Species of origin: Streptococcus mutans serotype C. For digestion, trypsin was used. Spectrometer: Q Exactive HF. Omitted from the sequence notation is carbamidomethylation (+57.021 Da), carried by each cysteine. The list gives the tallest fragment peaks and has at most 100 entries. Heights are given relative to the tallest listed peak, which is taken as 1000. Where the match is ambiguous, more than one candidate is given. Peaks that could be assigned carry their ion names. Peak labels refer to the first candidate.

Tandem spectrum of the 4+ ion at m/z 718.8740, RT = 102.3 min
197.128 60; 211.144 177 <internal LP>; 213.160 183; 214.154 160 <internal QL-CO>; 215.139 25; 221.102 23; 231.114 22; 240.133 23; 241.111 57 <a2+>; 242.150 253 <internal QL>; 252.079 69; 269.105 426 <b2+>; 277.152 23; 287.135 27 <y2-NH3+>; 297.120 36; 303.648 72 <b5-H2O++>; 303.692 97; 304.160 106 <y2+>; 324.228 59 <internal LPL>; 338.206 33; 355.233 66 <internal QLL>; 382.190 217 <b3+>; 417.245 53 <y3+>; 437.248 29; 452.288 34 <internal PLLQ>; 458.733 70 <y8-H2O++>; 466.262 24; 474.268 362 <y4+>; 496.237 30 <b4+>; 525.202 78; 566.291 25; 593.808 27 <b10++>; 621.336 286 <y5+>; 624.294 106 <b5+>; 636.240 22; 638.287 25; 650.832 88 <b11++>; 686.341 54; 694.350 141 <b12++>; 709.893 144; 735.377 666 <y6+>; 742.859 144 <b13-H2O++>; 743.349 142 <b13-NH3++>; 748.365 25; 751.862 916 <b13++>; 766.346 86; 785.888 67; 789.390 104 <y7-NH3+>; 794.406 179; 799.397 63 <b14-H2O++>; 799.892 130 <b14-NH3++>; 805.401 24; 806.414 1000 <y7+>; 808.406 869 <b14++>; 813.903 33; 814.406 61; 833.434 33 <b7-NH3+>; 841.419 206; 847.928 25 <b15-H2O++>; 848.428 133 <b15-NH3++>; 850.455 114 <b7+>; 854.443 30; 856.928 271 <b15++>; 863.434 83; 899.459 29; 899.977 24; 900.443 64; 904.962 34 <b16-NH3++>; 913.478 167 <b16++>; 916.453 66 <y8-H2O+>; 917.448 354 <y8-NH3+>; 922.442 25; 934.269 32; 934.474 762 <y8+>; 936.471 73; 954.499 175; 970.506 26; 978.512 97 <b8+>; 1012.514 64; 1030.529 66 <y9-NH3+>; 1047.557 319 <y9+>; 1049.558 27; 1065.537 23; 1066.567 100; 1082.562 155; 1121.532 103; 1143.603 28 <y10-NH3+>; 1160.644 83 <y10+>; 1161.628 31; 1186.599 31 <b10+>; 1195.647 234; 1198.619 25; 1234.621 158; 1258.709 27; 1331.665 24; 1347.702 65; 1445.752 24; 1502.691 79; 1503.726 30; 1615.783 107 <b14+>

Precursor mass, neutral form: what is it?
2871.467 Da, from (m/z − 1.00728) × 4.

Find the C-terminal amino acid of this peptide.
It is arginine (R).

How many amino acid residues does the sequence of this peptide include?
The peptide has 25 residues.

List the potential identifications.
MHINQLLQHANSDLPLLQANFGLER (90%)